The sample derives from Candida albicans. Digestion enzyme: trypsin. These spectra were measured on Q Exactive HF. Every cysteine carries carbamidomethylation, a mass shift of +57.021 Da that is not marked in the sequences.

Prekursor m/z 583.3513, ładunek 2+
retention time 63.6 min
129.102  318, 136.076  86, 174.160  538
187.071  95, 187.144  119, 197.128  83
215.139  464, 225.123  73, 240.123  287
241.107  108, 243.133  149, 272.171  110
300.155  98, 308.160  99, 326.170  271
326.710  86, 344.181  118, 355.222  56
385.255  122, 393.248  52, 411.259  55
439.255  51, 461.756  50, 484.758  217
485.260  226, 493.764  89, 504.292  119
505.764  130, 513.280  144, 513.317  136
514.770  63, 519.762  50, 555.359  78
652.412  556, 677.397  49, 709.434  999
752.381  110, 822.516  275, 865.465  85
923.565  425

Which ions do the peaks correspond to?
{"y2": 272.171, "y3": 385.255, "y5": 555.359, "y6": 652.412, "y6 2+": 326.710, "y7": 709.434, "y7 2+": 355.222, "y8": 822.516, "y9": 923.565, "b2": 243.133, "b3": 344.181, "b2-H2O": 225.123, "b3-H2O": 326.170, "b4-H2O": 439.255, "a2": 215.139}

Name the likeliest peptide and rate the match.
1. EITLGPGILPR | very strong

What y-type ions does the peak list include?
y2, y3, y5, y6, y7, y8 and y9.